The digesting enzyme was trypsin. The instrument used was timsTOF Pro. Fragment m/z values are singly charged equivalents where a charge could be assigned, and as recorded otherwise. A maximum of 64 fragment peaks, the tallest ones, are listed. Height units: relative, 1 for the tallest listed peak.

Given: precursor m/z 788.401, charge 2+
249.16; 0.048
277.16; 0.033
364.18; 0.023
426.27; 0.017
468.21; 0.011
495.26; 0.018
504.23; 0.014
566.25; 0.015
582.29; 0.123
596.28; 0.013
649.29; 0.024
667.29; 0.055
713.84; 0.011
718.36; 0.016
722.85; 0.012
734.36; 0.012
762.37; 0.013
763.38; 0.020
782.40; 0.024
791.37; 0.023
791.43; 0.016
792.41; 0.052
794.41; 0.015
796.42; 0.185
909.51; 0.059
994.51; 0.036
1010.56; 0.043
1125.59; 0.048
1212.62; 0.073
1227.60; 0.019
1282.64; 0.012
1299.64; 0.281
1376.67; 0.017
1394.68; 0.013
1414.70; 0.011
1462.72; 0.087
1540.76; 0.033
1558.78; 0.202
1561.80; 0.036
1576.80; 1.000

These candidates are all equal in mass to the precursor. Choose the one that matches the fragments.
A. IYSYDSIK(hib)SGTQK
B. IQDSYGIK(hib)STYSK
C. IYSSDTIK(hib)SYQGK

Option C: IYSSDTIK(hib)SYQGK.

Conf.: highly likely, 90%
Ions assigned:
* 1299.64 = y11
* 796.42 = y6
* 582.29 = y5
* 1462.72 = y12
* 1212.62 = y10
* 909.51 = y7
* 667.29 = b6
* 1125.59 = y9
* 249.16 = a2
* 1010.56 = y8
* 994.51 = b8
* 277.16 = b2
* 649.29 = b6-H2O
* 364.18 = b3
* 1227.60 = b10-NH3
* 495.26 = y4
* 566.25 = b5
* 762.37 = b7-H2O
* 722.85 = y12-H2O^2+